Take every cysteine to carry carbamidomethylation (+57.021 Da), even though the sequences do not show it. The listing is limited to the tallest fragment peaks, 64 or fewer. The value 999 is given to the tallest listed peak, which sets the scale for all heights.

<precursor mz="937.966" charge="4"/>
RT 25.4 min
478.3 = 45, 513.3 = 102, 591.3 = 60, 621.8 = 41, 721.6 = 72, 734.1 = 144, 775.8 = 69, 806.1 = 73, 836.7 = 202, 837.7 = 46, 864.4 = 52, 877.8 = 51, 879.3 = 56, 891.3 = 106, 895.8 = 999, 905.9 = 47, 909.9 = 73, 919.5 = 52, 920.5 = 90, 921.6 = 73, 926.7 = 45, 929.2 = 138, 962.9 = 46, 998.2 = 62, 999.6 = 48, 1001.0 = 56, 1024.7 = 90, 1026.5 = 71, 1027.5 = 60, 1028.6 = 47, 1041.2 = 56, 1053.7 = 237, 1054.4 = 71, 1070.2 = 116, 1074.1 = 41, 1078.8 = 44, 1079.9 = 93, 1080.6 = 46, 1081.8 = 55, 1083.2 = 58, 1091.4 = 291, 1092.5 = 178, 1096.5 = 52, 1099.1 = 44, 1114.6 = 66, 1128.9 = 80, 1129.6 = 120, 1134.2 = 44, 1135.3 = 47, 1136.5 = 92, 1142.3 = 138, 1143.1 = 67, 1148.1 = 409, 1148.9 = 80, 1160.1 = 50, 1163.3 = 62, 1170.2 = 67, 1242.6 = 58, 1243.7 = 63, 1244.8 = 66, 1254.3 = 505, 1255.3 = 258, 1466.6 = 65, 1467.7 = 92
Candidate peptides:
1. LGHGLLSGEYSKPAAESGDGEQVPEQKEVQDGIAPR (99%)
PTMs: none; Chemical formula: C160H254N46O58; Calculated mass: 3747.8340 Da; Share of listed intensity explained: 44%; Protein: Ubiquitin carboxyl-terminal hydrolase (USP5, A0A9L0TL35); Taxon: Equus caballus; Measured neutral mass: 3747.835 Da; Stretches of unproven order: L1-H3, G4-L5, G8-E9, Y10-S11, P13-A14, A15-E16, D19-V23, P24-D31, G32-I33, A34-R36
Ions assigned: b5 = 478.3; y5 = 513.3; b6 = 591.3; y13²⁺ = 734.1; b16²⁺ = 806.1; y24³⁺ = 836.7; b9 = 864.4; y18²⁺ = 998.2; y29³⁺ = 1024.7; y19²⁺ = 1026.5; y30³⁺ = 1053.7; y20²⁺ = 1070.2; b31³⁺ = 1079.9; y31³⁺ = 1091.4; b11-H2O = 1096.5; b11 = 1114.6; b33³⁺ = 1136.5; b23²⁺ = 1142.3; y33³⁺ = 1148.1; y22²⁺ = 1170.2; b12 = 1242.6; y24²⁺ = 1254.3

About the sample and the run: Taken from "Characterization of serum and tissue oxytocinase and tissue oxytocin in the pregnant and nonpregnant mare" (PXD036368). Origin (species): Equus caballus. Proteolysis: trypsin. Acquired on Orbitrap Fusion. Low-resolution MS/MS; allow 0.5 m/z on fragment masses.